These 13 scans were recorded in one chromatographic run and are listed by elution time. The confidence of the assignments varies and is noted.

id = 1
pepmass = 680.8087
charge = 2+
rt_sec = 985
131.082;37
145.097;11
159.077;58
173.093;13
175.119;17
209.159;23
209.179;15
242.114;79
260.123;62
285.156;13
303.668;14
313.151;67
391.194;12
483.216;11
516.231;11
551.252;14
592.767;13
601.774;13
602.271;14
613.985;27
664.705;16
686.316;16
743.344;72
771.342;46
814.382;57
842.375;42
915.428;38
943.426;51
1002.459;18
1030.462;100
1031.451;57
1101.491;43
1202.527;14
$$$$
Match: SATAS[Formyl]TAGGHTSER
ID confidence: tentative
Runners-up: SATAST[Formyl]AGGHTSER, speculative
Source protein: Type VI secretion system tube protein Hcp (hcp, A0A106IEA9) | Measured neutral mass: 1359.603 Da
Assigned peaks for the leading candidate: 131.082 [a(2)]; 145.097 [int(AT-CO)]; 159.077 [b(2)]; 173.093 [int(AT)]; 175.119 [y(1)]; 242.114 [b(3)-H2O]; 260.123 [b(3)]; 313.151 [b(4)-H2O]; 391.194 [y(3)]; 551.252 [y(11)++]; 592.767 [y(12)-H2O++]; 601.774 [y(12)++]; 602.271 [y(12)++ 13C]; 686.316 [y(6)]; 743.344 [y(7)]; 814.382 [y(8)]; 915.428 [y(9)]; 1030.462 [y(10)]; 1101.491 [y(11)]; 1202.527 [y(12)]

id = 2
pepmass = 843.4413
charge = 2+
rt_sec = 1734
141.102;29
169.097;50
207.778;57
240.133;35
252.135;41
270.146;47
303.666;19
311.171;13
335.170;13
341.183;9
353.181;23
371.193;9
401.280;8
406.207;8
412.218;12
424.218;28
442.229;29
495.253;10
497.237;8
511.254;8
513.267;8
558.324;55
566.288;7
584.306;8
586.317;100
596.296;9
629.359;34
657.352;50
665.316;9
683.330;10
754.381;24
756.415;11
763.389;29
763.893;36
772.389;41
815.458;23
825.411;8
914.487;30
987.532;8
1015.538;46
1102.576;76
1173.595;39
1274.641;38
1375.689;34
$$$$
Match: AAPATTASTASVAPAS[Formyl]GVK
ID confidence: tentative
Runners-up: AAPATTASTAS[Formyl]VAPASGVK, speculative; AAPATTAST[Formyl]ASVAPASGVK, speculative
Measured neutral mass: 1684.868 Da
Assigned peaks for the leading candidate: 141.102 [int(AP-CO)]; 169.097 [int(AP)]; 240.133 [b(3)]; 252.135 [int(PAT-H2O)]; 270.146 [int(PAT)]; 311.171 [b(4)]; 341.183 [int(APAT)]; 371.193 [int(PATT)]; 412.218 [b(5)]; 442.229 [int(PATTA)]; 495.253 [b(6)-H2O]; 513.267 [b(6)]; 566.288 [b(7)-H2O]; 584.306 [b(7)]; 586.317 [y(6)]; 657.352 [y(7)]; 754.381 [b(9)-H2O]; 756.415 [y(8)]; 763.389 [y(17)-H2O++]; 763.893 [y(17)-NH3++]; 772.389 [b(9)]; 825.411 [b(10)-H2O]; 914.487 [y(10)]; 1015.538 [y(11)]; 1102.576 [y(12)]; 1173.595 [y(13)]; 1274.641 [y(14)]; 1375.689 [y(15)]

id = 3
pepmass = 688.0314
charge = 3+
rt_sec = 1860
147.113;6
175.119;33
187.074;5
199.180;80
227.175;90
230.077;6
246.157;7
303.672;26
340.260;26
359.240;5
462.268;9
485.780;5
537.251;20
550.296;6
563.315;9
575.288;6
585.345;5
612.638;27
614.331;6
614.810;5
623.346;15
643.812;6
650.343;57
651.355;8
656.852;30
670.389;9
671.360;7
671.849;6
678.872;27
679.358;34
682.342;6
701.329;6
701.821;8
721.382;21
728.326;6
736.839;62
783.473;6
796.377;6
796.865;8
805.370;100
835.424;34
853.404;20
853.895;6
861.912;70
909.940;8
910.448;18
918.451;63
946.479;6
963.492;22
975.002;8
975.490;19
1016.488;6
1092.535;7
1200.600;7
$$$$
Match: ILILHADH[Carbamidomethyl]EQNASTSTVR
ID confidence: fair
Runners-up: none in contention
Measured neutral mass: 2061.072 Da
Assigned peaks: 175.119 [y(1)]; 187.074 [int(AD)]; 199.180 [a(2)]; 227.175 [b(2)]; 340.260 [b(3)]; 462.268 [y(4)]; 485.780 [b(8)++]; 550.296 [b(9)++]; 563.315 [y(5)]; 612.638 [y(16)+++]; 614.331 [b(10)++]; 643.812 [y(11)++]; 650.343 [y(6)]; 671.360 [b(11)++]; 682.342 [parent-NH3+++]; 701.329 [y(12)++]; 721.382 [y(7)]; 728.326 [y(13)-NH3++]; 736.839 [y(13)++]; 796.377 [y(14)-H2O++]; 796.865 [y(14)-NH3++]; 805.370 [y(14)++]; 835.424 [y(8)]; 853.404 [y(15)-NH3++]; 861.912 [y(15)++]; 909.940 [y(16)-NH3++]; 918.451 [y(16)++]; 963.492 [y(9)]; 975.002 [y(17)++]; 1092.535 [y(10)]

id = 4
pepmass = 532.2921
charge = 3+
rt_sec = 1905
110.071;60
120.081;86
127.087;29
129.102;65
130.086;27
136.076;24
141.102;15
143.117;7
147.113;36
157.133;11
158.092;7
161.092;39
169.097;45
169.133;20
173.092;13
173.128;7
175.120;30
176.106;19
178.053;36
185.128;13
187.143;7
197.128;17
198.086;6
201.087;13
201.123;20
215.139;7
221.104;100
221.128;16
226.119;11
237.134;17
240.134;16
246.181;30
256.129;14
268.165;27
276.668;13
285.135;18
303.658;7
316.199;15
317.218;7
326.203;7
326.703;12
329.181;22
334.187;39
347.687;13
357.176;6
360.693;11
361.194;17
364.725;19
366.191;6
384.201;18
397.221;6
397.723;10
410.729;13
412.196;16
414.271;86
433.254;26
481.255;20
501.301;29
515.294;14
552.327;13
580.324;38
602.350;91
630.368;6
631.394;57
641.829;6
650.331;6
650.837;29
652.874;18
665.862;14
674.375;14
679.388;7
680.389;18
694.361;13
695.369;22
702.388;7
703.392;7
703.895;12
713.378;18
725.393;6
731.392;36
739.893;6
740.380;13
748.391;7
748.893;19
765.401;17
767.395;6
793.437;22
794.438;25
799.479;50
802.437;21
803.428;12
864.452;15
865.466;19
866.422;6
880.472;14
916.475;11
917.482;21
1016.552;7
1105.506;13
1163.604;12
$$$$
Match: APLHFLNAETSPAVK
ID confidence: fair
Runners-up: none in contention
Measured neutral mass: 1593.854 Da
Assigned peaks: 110.071 [Imm-H]; 120.081 [Imm-F]; 129.102 [y(1)-H2O]; 130.086 [y(1)-NH3]; 141.102 [a(2)]; 147.113 [y(1)]; 169.097 [b(2)]; 246.181 [y(2)]; 256.129 [int(SPA)]; 268.165 [int(PAV)]; 317.218 [y(3)]; 357.176 [int(TSPA)]; 397.221 [b(7)++]; 414.271 [y(4)]; 501.301 [y(5)]; 602.350 [y(6)]; 679.388 [b(6)]; 713.378 [y(7)-H2O]; 731.392 [y(7)]; 793.437 [b(7)]; 802.437 [y(8)]; 916.475 [y(9)]

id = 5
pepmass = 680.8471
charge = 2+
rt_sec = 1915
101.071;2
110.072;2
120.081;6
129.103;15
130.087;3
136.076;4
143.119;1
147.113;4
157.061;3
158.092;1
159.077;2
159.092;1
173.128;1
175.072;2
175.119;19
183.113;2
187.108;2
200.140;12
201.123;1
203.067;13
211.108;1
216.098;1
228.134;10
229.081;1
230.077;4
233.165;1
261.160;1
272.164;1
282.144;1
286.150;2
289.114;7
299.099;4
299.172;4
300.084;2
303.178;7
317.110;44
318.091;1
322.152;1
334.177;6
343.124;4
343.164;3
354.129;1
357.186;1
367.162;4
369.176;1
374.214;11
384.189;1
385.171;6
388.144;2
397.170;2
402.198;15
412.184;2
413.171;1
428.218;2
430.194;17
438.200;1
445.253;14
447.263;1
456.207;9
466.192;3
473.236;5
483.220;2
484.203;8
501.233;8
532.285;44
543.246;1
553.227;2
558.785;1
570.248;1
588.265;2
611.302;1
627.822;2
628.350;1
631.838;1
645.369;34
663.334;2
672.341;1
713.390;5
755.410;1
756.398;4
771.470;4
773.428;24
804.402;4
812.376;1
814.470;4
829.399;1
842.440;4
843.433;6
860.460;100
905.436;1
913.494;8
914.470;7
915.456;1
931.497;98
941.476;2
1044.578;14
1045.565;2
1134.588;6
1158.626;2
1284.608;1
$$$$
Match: DAVGSASNLGK[Carbamyl]GNK
ID confidence: tentative
Runners-up: none in contention
Measured neutral mass: 1359.680 Da
Assigned peaks: 129.103 [y(1)-H2O]; 130.087 [y(1)-NH3]; 147.113 [y(1)]; 159.077 [a(2)]; 200.140 [int(NL-CO)]; 216.098 [int(GSA)]; 228.134 [int(NL)]; 261.160 [y(2)]; 286.150 [int(GK[Carbamyl]G)]; 343.164 [b(4)]; 402.198 [a(5)]; 412.184 [b(5)-H2O]; 430.194 [b(5)]; 473.236 [a(6)]; 483.220 [b(6)-H2O]; 501.233 [b(6)]; 570.248 [b(7)-H2O]; 588.265 [b(7)]; 756.398 [y(7)-NH3]; 773.428 [y(7)]; 843.433 [y(8)-NH3]; 860.460 [y(8)]; 913.494 [y(9)-H2O]; 914.470 [y(9)-NH3]; 931.497 [y(9)]

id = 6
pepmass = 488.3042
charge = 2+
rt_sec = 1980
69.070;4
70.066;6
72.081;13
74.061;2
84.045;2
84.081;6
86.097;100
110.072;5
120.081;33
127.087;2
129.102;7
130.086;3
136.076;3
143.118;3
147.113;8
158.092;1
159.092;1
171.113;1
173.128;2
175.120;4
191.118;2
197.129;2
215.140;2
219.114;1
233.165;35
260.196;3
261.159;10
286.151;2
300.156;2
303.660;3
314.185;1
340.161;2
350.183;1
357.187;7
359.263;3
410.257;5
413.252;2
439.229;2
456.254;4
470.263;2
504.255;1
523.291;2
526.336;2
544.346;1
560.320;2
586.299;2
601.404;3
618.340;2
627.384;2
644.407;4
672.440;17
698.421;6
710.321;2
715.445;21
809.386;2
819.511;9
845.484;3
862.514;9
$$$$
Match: IFANK[Carbamyl]VIK
ID confidence: good
Runners-up: none in contention
Measured neutral mass: 974.594 Da | Order taken from the database: N4-K5
Assigned peaks: 72.081 [Imm-V]; 84.081 [Imm-K-NH3]; 86.097 [Imm-L/I]; 120.081 [Imm-F]; 129.102 [y(1)-H2O]; 130.086 [y(1)-NH3]; 147.113 [y(1)]; 191.118 [int(FA-CO)]; 219.114 [int(FA)]; 233.165 [a(2)]; 260.196 [y(2)]; 261.159 [b(2)]; 286.151 [int(NK[Carbamyl])]; 314.185 [b(3)-H2O]; 357.187 [int(ANK[Carbamyl])]; 359.263 [y(3)]; 456.254 [int(ANK[Carbamyl]V)]; 504.255 [int(FANK[Carbamyl])]; 627.384 [y(5)-NH3]; 644.407 [y(5)]; 698.421 [y(6)-NH3]; 715.445 [y(6)]; 845.484 [y(7)-NH3]; 862.514 [y(7)]

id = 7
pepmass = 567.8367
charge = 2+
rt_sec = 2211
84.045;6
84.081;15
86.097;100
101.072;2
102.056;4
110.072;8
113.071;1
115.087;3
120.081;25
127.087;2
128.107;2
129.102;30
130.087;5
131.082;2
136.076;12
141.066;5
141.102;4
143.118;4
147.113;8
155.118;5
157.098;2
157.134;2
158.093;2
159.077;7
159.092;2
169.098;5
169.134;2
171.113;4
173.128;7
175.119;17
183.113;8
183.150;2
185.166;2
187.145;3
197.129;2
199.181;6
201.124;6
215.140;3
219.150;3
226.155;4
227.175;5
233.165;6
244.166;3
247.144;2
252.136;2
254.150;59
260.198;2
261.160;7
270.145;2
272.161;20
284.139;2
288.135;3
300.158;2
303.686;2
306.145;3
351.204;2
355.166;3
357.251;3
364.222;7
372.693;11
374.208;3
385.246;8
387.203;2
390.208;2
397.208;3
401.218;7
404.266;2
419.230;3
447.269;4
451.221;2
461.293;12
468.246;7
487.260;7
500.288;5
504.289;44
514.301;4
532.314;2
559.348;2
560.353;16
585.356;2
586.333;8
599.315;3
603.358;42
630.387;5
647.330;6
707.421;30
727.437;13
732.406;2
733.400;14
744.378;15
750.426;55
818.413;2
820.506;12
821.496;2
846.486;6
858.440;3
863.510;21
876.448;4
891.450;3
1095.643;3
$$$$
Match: GTILFVGTK[Carbamyl]R
ID confidence: good
Runners-up: none in contention
Measured neutral mass: 1133.659 Da | Order taken from the database: G1-T2, T8-K9
Assigned peaks: 86.097 [Imm-L/I]; 120.081 [Imm-F]; 129.102 [int(VG-CO)]; 131.082 [a(2)]; 141.066 [b(2)-H2O]; 157.098 [int(VG)]; 158.093 [y(1)-NH3]; 159.077 [b(2)]; 175.119 [y(1)]; 187.145 [int(TI-CO)]; 197.129 [int(TI-H2O)]; 199.181 [int(IL-CO)]; 215.140 [int(TI)]; 219.150 [int(FV-CO)]; 227.175 [int(IL)]; 233.165 [int(LF-CO)]; 244.166 [a(3)]; 247.144 [int(FV)]; 254.150 [b(3)-H2O]; 261.160 [int(LF)]; 272.161 [b(3)]; 357.251 [a(4)]; 385.246 [b(4)]; 447.269 [y(3)]; 487.260 [y(4)-NH3]; 504.289 [y(4)]; 514.301 [b(5)-H2O]; 532.314 [b(5)]; 586.333 [y(5)-NH3]; 603.358 [y(5)]; 733.400 [y(6)-NH3]; 750.426 [y(6)]; 846.486 [y(7)-NH3]; 863.510 [y(7)]

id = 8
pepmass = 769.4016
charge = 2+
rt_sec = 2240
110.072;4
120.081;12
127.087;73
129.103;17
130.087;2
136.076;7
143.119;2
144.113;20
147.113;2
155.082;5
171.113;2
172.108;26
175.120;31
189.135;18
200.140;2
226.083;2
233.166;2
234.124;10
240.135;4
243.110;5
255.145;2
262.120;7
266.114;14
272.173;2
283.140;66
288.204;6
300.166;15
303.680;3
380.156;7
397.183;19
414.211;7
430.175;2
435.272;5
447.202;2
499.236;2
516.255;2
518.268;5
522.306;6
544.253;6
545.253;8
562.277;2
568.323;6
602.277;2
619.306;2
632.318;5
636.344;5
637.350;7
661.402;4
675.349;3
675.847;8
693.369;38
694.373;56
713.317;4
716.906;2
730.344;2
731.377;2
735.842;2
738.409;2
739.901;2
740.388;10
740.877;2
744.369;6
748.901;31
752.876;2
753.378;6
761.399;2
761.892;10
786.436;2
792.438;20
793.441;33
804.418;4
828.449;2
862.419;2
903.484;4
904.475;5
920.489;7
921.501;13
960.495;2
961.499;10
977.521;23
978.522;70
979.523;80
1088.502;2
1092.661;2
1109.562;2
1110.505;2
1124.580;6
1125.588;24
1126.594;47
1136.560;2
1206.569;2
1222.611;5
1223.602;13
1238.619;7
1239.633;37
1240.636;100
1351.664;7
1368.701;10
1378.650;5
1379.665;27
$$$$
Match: K[Carbamyl]QNFGQVGNSFIR
ID confidence: fair
Runners-up: [Carbamyl]-KQNFGQVGNSFIR, speculative
Measured neutral mass: 1536.789 Da
Assigned peaks for the leading candidate: 120.081 [Imm-F]; 144.113 [a(1)]; 175.120 [y(1)]; 272.173 [a(2)]; 283.140 [b(2)-NH3]; 288.204 [y(2)]; 300.166 [b(2)]; 397.183 [b(3)-NH3]; 414.211 [b(3)]; 435.272 [y(3)]; 447.202 [int(QNFG)]; 522.306 [y(4)]; 544.253 [b(4)-NH3]; 636.344 [y(5)]; 675.349 [y(6)-H2O]; 693.369 [y(6)]; 792.438 [y(7)]; 903.484 [y(8)-NH3]; 920.489 [y(8)]; 960.495 [y(9)-NH3]; 977.521 [y(9)]; 1124.580 [y(10)]; 1238.619 [y(11)]

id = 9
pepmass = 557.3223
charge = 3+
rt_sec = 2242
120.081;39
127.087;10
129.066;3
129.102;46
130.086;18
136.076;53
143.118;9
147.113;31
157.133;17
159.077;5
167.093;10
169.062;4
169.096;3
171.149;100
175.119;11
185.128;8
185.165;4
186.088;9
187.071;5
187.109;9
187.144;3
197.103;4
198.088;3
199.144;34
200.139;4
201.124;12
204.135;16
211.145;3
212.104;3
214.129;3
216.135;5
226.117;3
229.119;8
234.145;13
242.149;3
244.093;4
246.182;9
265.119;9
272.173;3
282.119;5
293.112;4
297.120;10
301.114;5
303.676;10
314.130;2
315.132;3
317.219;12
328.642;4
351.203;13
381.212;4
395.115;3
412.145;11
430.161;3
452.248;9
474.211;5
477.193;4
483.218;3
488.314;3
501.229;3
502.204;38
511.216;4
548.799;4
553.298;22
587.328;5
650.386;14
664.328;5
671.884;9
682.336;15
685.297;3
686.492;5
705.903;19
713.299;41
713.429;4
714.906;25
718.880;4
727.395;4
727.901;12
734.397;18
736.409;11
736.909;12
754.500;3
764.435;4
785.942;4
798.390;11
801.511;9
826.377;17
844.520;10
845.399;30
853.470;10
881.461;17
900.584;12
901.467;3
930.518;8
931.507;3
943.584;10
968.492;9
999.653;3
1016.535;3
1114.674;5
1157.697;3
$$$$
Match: VVEGQDVVDKIK[Carbamidomethyl]GVK
ID confidence: tentative
Runners-up: VVEGQDVVD[Carbamidomethyl]KIKGVK, speculative; VVEGQDVVDK[Carbamidomethyl]IKGVK, speculative
Measured neutral mass: 1668.945 Da
Assigned peaks for the leading candidate: 129.102 [y(1)-H2O]; 130.086 [y(1)-NH3]; 147.113 [y(1)]; 171.149 [a(2)]; 199.144 [b(2)]; 246.182 [y(2)]; 297.120 [int(EGQ-H2O)]; 301.114 [int(GQD)]; 315.132 [int(EGQ)]; 488.314 [y(4)]; 671.884 [y(12)++]; 727.395 [y(13)-H2O++]; 727.901 [y(13)-NH3++]; 736.409 [y(13)++]; 736.909 [y(13)++ 13C]; 785.942 [y(14)++]; 844.520 [y(7)]; 943.584 [y(8)]; 1157.697 [y(10)]

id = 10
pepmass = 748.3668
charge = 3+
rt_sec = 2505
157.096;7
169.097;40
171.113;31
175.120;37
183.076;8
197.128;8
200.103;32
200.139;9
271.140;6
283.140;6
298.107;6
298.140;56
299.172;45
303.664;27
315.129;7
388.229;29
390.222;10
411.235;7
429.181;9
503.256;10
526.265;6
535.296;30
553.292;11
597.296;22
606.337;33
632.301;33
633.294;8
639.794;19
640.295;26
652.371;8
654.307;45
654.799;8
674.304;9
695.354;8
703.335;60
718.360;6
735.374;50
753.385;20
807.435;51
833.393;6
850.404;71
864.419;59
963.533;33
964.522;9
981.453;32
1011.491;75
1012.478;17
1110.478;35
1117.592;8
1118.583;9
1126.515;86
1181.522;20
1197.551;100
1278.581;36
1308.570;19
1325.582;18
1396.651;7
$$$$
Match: GVPNAKDAPIPAEMFAEQAER as its M+2 isotope
ID confidence: good
Runners-up: none in contention
Measured neutral mass: 2242.079 Da (M+2 peak) | Order taken from the database: G1-V2, P3-A8, P9-I10, Q18-E20
Assigned peaks: 157.096 [b(2)]; 175.120 [y(1)]; 283.140 [int(PNA)]; 298.140 [int(PAE)]; 411.235 [int(PNAK)]; 429.181 [int(PAEM)]; 503.256 [y(4)]; 526.265 [int(PNAKD)]; 597.296 [int(PNAKDA)]; 632.301 [y(5)]; 639.794 [y(11)++]; 640.295 [y(11)++ 13C]; 703.335 [y(6)]; 735.374 [b(8)-H2O]; 753.385 [b(8)]; 833.393 [y(7)-NH3]; 850.404 [y(7)]; 963.533 [b(10)]; 981.453 [y(8)]; 1110.478 [y(9)]; 1181.522 [y(10)]; 1278.581 [y(11)]

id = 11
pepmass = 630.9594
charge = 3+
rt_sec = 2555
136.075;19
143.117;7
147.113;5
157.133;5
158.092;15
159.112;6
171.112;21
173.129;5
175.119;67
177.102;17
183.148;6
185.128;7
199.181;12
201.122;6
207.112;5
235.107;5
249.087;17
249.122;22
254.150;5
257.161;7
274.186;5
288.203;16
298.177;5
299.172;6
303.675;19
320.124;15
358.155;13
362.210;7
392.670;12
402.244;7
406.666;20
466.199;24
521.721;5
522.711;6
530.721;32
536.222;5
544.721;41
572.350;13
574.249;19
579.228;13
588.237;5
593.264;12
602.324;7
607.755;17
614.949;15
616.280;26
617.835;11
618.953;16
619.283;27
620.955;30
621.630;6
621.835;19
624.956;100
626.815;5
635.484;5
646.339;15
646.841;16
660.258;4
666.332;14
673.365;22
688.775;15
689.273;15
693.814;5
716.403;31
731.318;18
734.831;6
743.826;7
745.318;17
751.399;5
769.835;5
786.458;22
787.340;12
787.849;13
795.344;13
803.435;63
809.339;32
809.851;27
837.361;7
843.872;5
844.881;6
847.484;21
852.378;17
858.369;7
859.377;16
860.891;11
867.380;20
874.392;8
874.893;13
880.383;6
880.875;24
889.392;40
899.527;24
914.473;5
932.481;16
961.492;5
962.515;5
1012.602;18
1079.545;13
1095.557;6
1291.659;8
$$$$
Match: no confident match
Measured neutral mass: 1889.856 Da

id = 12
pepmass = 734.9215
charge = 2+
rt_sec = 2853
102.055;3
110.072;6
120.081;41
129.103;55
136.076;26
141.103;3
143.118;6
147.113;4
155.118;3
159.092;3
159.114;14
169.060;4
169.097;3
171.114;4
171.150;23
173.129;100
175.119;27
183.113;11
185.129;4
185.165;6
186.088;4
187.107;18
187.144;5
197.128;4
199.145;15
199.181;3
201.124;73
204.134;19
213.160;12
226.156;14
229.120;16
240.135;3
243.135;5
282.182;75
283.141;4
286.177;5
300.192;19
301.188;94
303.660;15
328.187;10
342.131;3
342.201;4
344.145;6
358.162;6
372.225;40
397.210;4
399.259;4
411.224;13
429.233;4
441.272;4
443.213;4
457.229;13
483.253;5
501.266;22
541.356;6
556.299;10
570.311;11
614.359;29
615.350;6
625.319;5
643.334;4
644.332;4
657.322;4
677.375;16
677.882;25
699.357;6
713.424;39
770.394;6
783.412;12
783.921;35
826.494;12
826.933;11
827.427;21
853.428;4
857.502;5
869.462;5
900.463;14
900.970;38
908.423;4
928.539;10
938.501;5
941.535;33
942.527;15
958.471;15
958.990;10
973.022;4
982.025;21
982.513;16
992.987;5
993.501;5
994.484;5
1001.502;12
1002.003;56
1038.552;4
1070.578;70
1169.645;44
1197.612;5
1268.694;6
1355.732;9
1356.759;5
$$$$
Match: none found
Measured neutral mass: 1467.828 Da

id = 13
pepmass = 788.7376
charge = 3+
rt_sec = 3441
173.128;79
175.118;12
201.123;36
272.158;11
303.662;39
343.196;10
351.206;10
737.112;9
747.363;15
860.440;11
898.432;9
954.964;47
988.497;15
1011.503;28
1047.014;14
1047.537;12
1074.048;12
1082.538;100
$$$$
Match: TVAAINALETQIEQLTDDQLR and a sodium ion in place of a proton (+21.982 Da), position not fixed by the fragments
ID confidence: tentative
Runners-up: none in contention
Measured neutral mass: 2363.191 Da
Assigned peaks: 173.128 [a(2)]; 175.118 [y(1)]; 201.123 [b(2)]; 272.158 [b(3)]; 343.196 [b(4)]; 747.363 [y(6)]; 860.440 [y(7)]; 954.964 [y(16)++]; 988.497 [y(8)]; 1011.503 [y(17)++]; 1047.014 [y(18)++]; 1082.538 [y(19)++]

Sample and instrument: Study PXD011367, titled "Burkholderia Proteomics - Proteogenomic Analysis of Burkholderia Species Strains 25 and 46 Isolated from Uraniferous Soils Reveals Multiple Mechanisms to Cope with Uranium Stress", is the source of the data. Source species: Burkholderia sp. H5.7(2011). Conditions of this sample: strain: SRS-46; genome: SAMN08567954; material: cells; treatment: uranyl nitrate; dose: 1000 µM uranium; time: 1 day; medium: 4 M medium with 0.04% yeast extract. Proteins were subjected to digestion with trypsin. Mass spectrometer used: Q Exactive.